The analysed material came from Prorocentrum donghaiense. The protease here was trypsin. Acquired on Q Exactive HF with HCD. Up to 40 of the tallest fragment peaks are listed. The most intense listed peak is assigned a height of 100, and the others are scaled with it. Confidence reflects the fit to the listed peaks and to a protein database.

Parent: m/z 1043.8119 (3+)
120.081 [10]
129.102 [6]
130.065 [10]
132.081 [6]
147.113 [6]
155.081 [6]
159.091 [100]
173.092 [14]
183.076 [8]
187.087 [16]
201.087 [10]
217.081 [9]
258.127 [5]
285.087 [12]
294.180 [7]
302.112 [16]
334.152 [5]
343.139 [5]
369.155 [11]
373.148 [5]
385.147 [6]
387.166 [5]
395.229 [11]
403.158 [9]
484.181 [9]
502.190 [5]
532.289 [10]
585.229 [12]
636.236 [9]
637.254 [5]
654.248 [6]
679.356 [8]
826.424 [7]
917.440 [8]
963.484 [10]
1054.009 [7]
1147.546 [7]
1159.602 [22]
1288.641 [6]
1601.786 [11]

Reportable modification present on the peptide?
Negative.

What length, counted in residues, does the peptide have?
Peptide length = 27 residues.

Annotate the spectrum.
imm. F = 120.081; y1-H2O+ = 129.102; y1+ = 147.113; imm. W = 159.091; a2+ = 173.092; b2-H2O+ = 183.076; b2+ = 201.087; int DT = 217.081; y2+ = 294.180; int WD = 302.112; int FW = 334.152; b3-H2O+ = 369.155; int AWD = 373.148; int WDT-H2O = 385.147; b3+ = 387.166; y3+ = 395.229; int WDT = 403.158; b4-H2O+ = 484.181; b4+ = 502.190; y4+ = 532.289; b5-H2O+ = 585.229; y5+ = 679.356; y6+ = 826.424; y16++ = 917.440; y7+ = 963.484; y19++ = 1054.009; y9+ = 1159.602; y10+ = 1288.641; y14+ = 1601.786

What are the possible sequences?
EAWDTSFWSSVTMGGAQEPVHFFHTFK (firm)

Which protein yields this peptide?
Granule-bound starch synthase 1, chloroplastic/amyloplastic (PCOR1329_LOCUS53679, A0ABN9V1B6, Prorocentrum cordatum), residues 358 to 384.

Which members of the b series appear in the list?
b2, b3 and b4.

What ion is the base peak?
m/z: 159.091 | Ion: imm. W | Description: the immonium ion of tryptophan

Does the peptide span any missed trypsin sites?
Missed sites: 0.